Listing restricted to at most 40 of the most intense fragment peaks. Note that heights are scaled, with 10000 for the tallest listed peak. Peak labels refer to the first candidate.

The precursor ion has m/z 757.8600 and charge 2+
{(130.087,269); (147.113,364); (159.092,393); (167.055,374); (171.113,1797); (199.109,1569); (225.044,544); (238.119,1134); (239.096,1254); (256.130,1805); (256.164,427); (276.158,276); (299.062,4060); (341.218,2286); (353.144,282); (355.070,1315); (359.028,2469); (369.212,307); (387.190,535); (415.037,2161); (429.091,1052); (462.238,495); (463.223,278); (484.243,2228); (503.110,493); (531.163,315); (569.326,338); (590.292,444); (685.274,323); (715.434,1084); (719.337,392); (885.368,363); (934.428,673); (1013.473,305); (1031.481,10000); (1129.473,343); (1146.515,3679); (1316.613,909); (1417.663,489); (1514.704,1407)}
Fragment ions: 147.11: y1 +K | 276.16: y2 +E | 462.24: y3 +W | 590.29: y4 +Q | 719.34: y5 +E | 934.43: y7 +SQ | 1031.48: y8 +P | 1146.52: y9 +D | 1316.61: y11 +GI | 1417.66: y12 +T | 199.11: b2 +PT | 256.13: b3 +G | 369.21: b4 +I | 484.24: b5 +D | 130.09: y1-NH3 | 1013.47: y8-H2O | 1129.47: y9-NH3 | 238.12: b3-H2O | 171.11: a2 | 341.22: a4 | 387.19: internal TGID | 159.09: imm. W
Top candidate: PTGIDPSQEQWEK (0.99)
Formula: C66H99N17O24 | Theoretical neutral mass: 1513.7049 Da | Precursor error: +0.4 ppm | Matched intensity: 62% | Cleavages seen: 11 of 12 | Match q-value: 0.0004 | Taxon: Trichoplusia ni | Precursor neutral mass: 1513.705 Da

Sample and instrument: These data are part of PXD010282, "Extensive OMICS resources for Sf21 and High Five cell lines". The study covers Spodoptera frugiperda and Trichoplusia ni. Sample conditions: strain: High Five; material: cells; extract: tryptic peptides, high pH reversed-phase prefractionated; method: MaxQuant Andromeda peak list, HCD FTMS. The enzyme used for digestion was trypsin. Fragments with a clear isotope pattern were recalculated as singly charged ions.